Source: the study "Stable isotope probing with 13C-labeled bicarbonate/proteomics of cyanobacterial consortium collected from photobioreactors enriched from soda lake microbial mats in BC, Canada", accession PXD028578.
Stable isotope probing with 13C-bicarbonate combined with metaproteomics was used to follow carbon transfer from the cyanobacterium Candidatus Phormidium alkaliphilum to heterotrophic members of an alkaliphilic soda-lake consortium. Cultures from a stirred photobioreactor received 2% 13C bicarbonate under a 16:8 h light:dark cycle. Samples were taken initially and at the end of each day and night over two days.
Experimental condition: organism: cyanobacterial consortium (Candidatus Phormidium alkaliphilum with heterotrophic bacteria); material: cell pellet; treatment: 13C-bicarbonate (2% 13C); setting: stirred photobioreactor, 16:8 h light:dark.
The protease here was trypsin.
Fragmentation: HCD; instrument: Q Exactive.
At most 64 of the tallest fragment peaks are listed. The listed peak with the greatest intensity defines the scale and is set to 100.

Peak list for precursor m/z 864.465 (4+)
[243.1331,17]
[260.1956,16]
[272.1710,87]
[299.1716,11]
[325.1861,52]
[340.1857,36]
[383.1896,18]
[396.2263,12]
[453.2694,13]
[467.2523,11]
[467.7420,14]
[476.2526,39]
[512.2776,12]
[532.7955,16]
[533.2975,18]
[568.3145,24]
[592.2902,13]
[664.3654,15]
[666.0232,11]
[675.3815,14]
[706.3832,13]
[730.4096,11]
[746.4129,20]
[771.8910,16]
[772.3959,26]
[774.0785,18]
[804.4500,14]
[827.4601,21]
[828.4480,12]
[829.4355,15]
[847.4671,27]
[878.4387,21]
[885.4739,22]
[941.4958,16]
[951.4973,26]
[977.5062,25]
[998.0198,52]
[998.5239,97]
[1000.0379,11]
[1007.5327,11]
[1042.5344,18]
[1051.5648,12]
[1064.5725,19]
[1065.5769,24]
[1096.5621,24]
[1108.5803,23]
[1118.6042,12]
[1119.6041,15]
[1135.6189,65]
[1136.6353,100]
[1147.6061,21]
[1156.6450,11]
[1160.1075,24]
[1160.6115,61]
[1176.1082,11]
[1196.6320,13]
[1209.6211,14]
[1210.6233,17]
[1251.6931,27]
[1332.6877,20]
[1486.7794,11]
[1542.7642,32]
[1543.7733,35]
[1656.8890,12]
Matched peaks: 260.1956 y2 +LK, 804.4500 y7, 941.4958 y8 +H, 1042.5344 y9 +T, 1542.7642 y15, 771.8910 y15^2+, 998.0198 y19^2+, 1160.1075 y22^2+ +PNL, 1065.5769 b10, 533.2975 b10^2+, 951.4973 b28^3+, 467.7420 b9-H2O^2+, 1118.6042 b11-H2O, 772.3959 y15^2+ isotope, 998.5239 y19^2+ isotope, 1119.6041 b11-H2O isotope, 1160.6115 y22^2+ isotope, 1543.7733 y15 isotope
Suggested sequence: KHSEATLNALAPNLPE[Methyl]LVGGSADLTHSNLTELK
Certainty: unlikely
Precursor neutral mass: 3453.831 Da